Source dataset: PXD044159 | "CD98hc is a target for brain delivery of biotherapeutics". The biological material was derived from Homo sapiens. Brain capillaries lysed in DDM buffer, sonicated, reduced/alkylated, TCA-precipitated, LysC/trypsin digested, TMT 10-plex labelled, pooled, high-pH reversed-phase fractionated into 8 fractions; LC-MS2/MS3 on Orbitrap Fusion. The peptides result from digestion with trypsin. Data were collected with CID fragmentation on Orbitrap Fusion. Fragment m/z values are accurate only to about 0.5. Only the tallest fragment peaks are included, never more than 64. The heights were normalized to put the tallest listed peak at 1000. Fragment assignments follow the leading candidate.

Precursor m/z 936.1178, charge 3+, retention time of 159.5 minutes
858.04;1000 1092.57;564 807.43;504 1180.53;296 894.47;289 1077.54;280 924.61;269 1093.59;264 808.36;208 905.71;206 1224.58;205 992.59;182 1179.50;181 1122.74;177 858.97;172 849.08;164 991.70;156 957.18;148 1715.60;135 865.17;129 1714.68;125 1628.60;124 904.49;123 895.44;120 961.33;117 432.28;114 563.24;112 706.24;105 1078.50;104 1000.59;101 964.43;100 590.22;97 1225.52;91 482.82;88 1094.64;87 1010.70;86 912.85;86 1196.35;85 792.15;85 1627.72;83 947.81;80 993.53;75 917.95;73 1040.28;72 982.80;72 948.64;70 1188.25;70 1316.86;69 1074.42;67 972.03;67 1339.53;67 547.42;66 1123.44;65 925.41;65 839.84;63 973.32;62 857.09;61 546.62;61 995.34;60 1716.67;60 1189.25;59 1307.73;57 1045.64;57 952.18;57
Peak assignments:
mz,ion
432.28,y4
563.24,y5
807.43,y7
894.47,y8
995.34,y9
1092.57,y10
1179.50,y11
590.22,y11++
792.15,y14++
865.17,y15++
706.24,b4
964.43,b7
482.82,b7++
1077.54,b8
1224.58,b9
1339.53,b10
1627.72,b12
1714.68,b13
858.04,b13++
957.18,b15++
1000.59,b16++
1122.74,b18++
1316.86,b22++
1074.42,y10-H2O
912.85,y16-H2O++
1123.44,y20-H2O++
849.08,b13-H2O++
991.70,b16-H2O++
808.36,y7 M+1
895.44,y8 M+1
1078.50,b8 M+1
1093.59,y10 M+1
1225.52,b9 M+1
1715.60,b13 M+1
Interpretation: [+229.1629]-ALEYSNGIFDC[+57.0215]QSPTSPFMGSLR
Estimated probability: 99%
Calculated mass: 2805.3305 Da
Intensity explained: 67%
Backbone bonds with an ion: 13 of 22
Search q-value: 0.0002
Protein's organism: Homo sapiens
Observed mass: 2805.332 Da
Residues whose order the peaks leave open: A1-Y4, S5-G7, C11-Q12, P17-F18, G20-L22